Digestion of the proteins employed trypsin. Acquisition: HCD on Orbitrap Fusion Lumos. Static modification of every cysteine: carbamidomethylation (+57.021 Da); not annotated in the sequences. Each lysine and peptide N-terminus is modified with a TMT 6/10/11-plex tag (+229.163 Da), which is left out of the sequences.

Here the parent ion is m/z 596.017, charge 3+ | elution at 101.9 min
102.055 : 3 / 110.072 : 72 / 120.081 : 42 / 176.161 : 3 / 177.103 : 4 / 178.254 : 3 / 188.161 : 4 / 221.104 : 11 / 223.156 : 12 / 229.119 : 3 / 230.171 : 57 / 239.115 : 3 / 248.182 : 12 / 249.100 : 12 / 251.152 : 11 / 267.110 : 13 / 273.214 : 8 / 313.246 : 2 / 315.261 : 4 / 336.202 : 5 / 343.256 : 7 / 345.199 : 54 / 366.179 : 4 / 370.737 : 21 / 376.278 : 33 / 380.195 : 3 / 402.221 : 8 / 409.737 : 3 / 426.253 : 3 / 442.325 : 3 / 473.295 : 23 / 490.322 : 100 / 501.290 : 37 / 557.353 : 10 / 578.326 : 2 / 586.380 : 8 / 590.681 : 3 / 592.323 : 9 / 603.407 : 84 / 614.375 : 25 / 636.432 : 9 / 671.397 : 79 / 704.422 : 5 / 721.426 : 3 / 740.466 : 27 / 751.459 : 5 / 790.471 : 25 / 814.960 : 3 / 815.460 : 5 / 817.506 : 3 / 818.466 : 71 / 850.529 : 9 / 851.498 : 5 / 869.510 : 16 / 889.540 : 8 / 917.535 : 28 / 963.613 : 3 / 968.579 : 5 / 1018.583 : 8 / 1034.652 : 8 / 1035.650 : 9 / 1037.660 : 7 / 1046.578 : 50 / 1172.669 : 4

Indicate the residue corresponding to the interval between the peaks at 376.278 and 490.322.
The interval measures 114.044 and matches asparagine (N), residue mass 114.043.

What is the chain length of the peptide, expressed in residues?
12 residues.

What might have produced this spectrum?
1) N(deam)GVIGFVEHLNK, almost certain

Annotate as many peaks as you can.
102.055,imm. E
110.072,imm. H
120.081,imm. F
223.156,HL-28 internal
229.119,VE internal
230.171,cleaved tag
239.115,EH-28 internal
249.100,EH-18 internal
251.152,HL internal
267.110,EH internal
345.199,b1
366.179,VEH internal
370.737,y4^2
376.278,y1
380.195,EHL internal
402.221,b2
426.253,y5-18^2
473.295,a3
490.322,y2
501.290,b3
578.326,y8-17^2
586.380,y3-17
592.323,b9^2
603.407,y3
614.375,b4
671.397,b5
721.426,y11^2
740.466,y4
790.471,a6
818.466,b6
851.498,y5-18
869.510,y5
889.540,a7
917.535,b7
968.579,y6
1018.583,a8
1046.578,b8
1172.669,y8

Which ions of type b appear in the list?
b1, b2, b3, b4, b5, b6, b7, b8 and b9.

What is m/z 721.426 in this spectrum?
The peak at m/z 721.426 is y11^2: the last 11 residues (GVIGFVEHLNK), charge 2+.

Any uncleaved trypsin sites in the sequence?
No missed cleavages.